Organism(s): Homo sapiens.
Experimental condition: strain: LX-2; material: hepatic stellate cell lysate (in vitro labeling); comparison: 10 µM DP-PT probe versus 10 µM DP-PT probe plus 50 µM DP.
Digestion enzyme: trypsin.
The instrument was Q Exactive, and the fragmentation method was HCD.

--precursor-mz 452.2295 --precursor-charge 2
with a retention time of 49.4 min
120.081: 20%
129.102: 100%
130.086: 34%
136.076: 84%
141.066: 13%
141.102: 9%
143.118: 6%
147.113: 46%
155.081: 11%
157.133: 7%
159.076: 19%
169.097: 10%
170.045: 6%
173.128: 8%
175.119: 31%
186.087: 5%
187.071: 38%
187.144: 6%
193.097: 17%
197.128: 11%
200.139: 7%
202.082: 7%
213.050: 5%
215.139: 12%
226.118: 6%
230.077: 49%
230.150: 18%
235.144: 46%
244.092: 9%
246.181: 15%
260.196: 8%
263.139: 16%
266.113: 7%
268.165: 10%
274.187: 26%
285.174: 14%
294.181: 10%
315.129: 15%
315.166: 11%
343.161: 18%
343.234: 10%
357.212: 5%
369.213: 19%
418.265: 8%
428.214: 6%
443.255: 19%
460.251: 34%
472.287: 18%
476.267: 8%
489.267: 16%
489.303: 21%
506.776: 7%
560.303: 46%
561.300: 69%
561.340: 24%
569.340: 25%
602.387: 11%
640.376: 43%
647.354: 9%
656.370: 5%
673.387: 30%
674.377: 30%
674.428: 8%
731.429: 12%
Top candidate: (carb)-GEITGEVR, possible or (carb)-GELTGEVR, possible
The I/L forms fit the peaks equally well.
Precursor neutral mass: 902.444 Da
Matched peaks, taking the likeliest candidate:
y1: 175.119
a2: 202.082
b2: 230.077
y2: 274.187
a3: 315.166
b3: 343.161
y4: 460.251
y5: 561.300
y6-H2O: 656.370
y6: 674.377